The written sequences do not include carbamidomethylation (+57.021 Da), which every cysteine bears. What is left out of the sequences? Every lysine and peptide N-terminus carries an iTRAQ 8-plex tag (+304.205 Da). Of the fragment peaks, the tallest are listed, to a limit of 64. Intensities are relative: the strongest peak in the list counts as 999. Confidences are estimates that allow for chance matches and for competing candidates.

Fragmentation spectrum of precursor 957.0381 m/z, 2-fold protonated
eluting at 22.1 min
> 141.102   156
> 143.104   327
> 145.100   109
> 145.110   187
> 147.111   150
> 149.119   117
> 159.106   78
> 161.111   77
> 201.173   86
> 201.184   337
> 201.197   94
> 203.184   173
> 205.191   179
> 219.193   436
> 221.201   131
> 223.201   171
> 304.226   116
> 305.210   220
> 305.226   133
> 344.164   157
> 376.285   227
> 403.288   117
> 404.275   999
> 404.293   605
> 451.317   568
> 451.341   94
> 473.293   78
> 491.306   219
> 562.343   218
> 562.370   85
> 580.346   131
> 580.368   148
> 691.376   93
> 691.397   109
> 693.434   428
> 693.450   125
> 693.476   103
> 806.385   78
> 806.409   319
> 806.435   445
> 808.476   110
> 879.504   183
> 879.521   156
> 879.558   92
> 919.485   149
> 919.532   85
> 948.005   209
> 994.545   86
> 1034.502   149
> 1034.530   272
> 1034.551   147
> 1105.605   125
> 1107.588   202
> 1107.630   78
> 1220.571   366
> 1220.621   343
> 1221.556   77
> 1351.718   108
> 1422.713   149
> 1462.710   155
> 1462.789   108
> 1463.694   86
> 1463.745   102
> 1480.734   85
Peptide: VSAEDLDADLEK
Assignment confidence: 99%
Modifications: only the fixed ones
Formula: C68[13C]14H137N19[15N]2O30
Calculated monoisotopic mass: 1912.0251 Da
Explained intensity: 41%
Backbone bonds with an ion: 11 of 11
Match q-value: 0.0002
Explained peaks: 404.28 (b1); 451.32 (y1); 1220.57 (b9); 806.41 (b5); 1034.53 (b7); 376.29 (a1); 305.21 (whole tag); 491.31 (b2); 562.34 (b3); 948.01 (precursor-H2O^2); 879.50 (y5); 1462.71 (b11); 1422.71 (y10); 919.49 (b6); 580.37 (y2); 693.45 (y3); 808.48 (y4); 691.40 (b4); 994.55 (y6); 473.29 (b2-H2O); 1107.63 (y7)

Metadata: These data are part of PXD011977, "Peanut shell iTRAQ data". Sample from Arachis hypogaea. Conditions of this sample: run type: fraction series; material: shell; extract: high-pH reversed-phase peptide fraction; itraq channels: mixed treatment conditions. Proteins were cut into peptides with trypsin. The measurements were made on TripleTOF 5600.